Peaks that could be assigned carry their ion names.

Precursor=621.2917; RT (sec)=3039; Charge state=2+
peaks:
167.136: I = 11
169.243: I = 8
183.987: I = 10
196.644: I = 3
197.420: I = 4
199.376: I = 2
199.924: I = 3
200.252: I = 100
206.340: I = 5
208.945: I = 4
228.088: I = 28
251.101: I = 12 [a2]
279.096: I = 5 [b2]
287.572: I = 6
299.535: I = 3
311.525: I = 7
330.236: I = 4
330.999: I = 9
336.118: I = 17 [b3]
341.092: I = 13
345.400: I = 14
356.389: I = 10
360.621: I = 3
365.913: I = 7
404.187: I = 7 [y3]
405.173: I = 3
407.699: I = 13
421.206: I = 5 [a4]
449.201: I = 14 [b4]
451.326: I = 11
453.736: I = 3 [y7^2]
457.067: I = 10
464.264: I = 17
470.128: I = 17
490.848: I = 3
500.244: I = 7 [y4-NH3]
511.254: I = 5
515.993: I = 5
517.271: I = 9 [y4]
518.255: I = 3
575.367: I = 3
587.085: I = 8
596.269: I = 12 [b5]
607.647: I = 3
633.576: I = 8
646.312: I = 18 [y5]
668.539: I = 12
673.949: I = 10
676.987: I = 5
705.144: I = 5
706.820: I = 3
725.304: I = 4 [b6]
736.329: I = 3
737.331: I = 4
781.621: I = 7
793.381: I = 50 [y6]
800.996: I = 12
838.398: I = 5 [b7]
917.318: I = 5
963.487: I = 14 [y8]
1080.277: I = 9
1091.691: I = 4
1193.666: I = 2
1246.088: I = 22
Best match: DYGLFQ(+0.98)INDR, 99%
PTMs: deamidation on Q6
Formula: C55H80N14O19
Calculated monoisotopic mass: 1240.5724 Da
Error: -2.9 ppm
Matched intensity: 28%
Cleavages seen: 6 of 9
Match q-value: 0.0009
Observed mass: 1240.569 Da
Order taken from the database: D1-Y2, N8-R10

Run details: The sample was prepared from Bombyx mori. Protein cleavage by trypsin. Spectra were acquired on LTQ Orbitrap.